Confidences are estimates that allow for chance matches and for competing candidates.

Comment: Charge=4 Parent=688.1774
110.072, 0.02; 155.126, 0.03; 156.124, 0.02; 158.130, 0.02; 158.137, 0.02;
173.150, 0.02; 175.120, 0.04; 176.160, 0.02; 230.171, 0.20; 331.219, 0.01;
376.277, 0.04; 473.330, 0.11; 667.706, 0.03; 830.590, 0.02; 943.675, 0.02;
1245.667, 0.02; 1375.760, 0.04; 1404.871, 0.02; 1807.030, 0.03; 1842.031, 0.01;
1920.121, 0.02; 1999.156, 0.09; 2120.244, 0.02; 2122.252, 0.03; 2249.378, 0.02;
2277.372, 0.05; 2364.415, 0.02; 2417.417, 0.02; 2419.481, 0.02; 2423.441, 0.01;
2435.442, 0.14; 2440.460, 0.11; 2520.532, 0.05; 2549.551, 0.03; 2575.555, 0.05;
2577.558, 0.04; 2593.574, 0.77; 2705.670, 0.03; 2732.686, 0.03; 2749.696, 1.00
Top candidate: [TMT6plex]-TTEK[TMT6plex]K[TMT6plex]ELC[Carbamidomethyl]ELK[TMT6plex]PK[TMT6plex] (90%)
Formula: C109[13C]20H222N23[15N]5O33S | Matched intensity: 47% | Bonds covered: 6 of 12 | Taxon: Homo sapiens | Measured neutral mass: 2748.680 Da
Matched peaks: p (2749.70) | tag ion (230.17) | y2 (473.33) | b11 (2277.37) | y1 (376.28) | b9 (1807.03) | y4 (943.68) | a11 (2249.38) | y12 (2419.48) | b6 (1404.87) | y3 (830.59) | b10 (1920.12) | b1 (331.22)

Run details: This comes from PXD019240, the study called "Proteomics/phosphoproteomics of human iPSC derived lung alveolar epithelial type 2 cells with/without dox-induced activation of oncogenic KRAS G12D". Organism(s): Homo sapiens. The sample: strain: iPSC line with NKX2-1 GFP and SFTPC tdTomato reporters; material: iPSC-derived alveolar epithelial type 2 cells; genotype: doxycycline-inducible KRAS G12D in AAVS1; extract: whole proteome; tmt mix: doxycycline vs vehicle. Enzymatic digestion was performed using trypsin. Acquisition was done on Q Exactive HF-X. Processing: isotope clusters collapsed and converted to charge 1; other peaks left as measured.